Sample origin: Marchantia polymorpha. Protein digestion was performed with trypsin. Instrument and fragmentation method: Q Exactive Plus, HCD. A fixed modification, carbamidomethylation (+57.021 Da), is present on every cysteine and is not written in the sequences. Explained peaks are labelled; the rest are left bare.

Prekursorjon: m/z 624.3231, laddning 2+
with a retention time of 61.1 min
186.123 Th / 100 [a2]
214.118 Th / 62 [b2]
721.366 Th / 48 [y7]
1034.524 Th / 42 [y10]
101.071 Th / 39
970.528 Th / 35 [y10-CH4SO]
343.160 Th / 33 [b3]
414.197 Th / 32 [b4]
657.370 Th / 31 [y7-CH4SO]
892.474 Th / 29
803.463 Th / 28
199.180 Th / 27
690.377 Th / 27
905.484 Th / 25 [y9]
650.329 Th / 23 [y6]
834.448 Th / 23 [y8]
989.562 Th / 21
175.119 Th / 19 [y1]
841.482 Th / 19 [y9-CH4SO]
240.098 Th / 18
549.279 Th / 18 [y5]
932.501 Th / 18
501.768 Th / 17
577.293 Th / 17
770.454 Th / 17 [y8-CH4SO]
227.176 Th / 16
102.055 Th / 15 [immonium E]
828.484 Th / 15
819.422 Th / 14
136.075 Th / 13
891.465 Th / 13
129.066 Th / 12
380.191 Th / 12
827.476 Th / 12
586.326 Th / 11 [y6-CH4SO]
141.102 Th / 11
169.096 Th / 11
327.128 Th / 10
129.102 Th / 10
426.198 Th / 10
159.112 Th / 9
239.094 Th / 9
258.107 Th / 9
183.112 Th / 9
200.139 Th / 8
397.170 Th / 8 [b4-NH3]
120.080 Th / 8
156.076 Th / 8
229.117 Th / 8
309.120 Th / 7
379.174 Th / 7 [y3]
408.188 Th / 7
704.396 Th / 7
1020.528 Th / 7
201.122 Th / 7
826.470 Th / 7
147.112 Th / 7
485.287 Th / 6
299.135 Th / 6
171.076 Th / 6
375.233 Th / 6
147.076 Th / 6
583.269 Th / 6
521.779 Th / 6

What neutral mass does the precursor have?
1246.632 Da, where the mass equals 2 times (m/z − 1.00728).

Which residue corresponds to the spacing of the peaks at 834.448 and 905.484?
The separation is 71.036, consistent with alanine (A) at residue mass 71.037.

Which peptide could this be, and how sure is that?
NVEAIATGLGM(ox)R, 0.99